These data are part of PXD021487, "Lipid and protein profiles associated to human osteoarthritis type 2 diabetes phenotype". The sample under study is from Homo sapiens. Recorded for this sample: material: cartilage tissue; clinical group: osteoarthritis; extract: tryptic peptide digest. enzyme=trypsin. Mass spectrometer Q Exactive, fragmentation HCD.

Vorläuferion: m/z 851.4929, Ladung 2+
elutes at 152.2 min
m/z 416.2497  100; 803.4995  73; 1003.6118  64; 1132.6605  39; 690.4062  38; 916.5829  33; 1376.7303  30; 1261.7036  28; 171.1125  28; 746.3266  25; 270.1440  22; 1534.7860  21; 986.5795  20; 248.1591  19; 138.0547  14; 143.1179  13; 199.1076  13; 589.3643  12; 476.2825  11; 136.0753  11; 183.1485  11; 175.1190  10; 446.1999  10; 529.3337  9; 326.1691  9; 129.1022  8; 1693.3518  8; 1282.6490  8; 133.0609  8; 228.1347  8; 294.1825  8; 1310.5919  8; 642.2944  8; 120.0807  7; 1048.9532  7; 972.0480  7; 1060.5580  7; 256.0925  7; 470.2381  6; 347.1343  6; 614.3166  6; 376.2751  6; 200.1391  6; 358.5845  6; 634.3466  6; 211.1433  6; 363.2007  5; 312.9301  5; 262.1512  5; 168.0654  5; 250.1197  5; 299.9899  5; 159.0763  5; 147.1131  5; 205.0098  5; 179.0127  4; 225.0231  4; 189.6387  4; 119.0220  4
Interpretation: TPIGSFLGSLSLLPATK - highly likely, 90%
PTMs: none
Elemental formula: C79H132N18O23
Theoretical neutral mass: 1700.9713 Da
Error: -0.0 ppm
Share of listed intensity explained: 28%
Bonds covered: 7 of 16
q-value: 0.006
Protein match: Acetyl-CoA acetyltransferase, mitochondrial (ACAT1, P24752)
Position in protein: 50-66
Species: Homo sapiens
Stretches of unproven order: T1-P2, I3-L7, G8-S11, P14-A15
What each peak is: 120.0807 = immonium F; 129.1022 = y1-H2O+; 147.1131 = y1+; 171.1125 = a2+; 199.1076 = b2+; 248.1591 = y2+; 270.1440 = internal-PAT; 294.1825 = b3-H2O+; 416.2497 = y4+; 529.3337 = y5+; 986.5795 = y10+; 1060.5580 = b11+